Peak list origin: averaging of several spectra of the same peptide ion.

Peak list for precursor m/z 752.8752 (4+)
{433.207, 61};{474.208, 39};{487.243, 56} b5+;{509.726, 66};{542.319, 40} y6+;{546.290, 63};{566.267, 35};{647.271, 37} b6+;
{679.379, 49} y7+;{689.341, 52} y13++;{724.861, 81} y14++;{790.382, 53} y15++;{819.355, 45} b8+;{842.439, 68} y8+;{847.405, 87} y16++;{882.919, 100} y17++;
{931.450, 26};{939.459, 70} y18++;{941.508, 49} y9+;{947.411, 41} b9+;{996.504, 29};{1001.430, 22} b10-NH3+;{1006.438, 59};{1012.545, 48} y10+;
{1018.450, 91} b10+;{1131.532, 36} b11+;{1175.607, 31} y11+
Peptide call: ATSNIC[Carbamidomethyl]TAQALLANMAAMYAVYHGPAGLK - 99%
Modified residues: carbamidomethylation on C6
Cleavages seen: 17 of 28
Residues the ladder does not order: A1-I5, T7-A8, A17-M18, G24-K29

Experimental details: Taxonomy: Zea mays. The data were collected using CID fragmentation.